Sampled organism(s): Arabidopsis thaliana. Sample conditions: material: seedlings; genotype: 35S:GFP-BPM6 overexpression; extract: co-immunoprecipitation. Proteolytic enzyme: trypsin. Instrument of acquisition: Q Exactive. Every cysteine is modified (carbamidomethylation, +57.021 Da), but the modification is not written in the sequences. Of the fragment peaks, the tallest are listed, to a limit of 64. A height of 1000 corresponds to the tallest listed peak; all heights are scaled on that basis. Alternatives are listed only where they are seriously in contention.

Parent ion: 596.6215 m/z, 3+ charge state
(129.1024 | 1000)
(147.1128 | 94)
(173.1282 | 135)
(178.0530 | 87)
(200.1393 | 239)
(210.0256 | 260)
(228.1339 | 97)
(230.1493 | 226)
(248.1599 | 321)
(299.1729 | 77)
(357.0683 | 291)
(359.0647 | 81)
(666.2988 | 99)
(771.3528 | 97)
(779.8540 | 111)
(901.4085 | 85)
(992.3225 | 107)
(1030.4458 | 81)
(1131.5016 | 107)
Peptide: TKNLAETESCYKDTK
How sure: 99%
Mods: only the fixed ones
Monoisotopic mass: 1786.8407 Da
Mass error: +1.1 ppm
Matched intensity: 61%
Bonds covered: 7 of 14
Explained peaks: y1-H2O = 129.1024, y2 = 248.1599, b2 = 230.1493, y13^2 = 779.8540, y9 = 1131.5016, y11^2 = 666.2988, y1 = 147.1128, y7 = 901.4085, y8 = 1030.4458, internal NLA = 299.1729